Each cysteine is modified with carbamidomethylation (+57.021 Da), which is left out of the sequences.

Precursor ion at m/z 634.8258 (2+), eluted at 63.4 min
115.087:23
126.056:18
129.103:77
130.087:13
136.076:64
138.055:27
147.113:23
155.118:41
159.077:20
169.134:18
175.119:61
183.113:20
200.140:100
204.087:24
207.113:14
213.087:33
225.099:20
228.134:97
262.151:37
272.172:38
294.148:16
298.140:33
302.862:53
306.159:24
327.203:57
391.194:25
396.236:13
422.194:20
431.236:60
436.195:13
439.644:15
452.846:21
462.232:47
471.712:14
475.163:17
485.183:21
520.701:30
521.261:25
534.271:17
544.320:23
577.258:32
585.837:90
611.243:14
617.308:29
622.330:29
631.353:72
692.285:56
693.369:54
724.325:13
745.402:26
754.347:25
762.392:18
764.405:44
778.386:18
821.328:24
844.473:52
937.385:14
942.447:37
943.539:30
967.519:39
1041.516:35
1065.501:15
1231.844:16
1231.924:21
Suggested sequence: NIVVKT[+79.9663]VEMR - very high, 99%
PTMs: phosphorylation on T6
Intensity explained: 33%
Bond coverage: 6 of 9
Taxon: Homo sapiens
Precursor neutral mass: 1267.637 Da
Order not fixed by the main ion series: N1-I2, K5-T6, V7-E8
Explained peaks: 175.12 y1 | 200.14 a2 | 228.13 b2 | 306.16 y2 | 327.20 b3 | 422.19 y6++ | 521.26 y8++ | 534.27 y4 | 585.84 precursor-H3PO4++ | 617.31 y5-H3PO4 | 745.40 y6-H3PO4 | 844.47 y7-H3PO4 | 942.45 y7 | 943.54 y8-H3PO4 | 1041.52 y8

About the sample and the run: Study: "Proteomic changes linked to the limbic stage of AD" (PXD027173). The specimen is from Homo sapiens. Digestion: trypsin. Spectra from Q Exactive HF, fragmentation method HCD.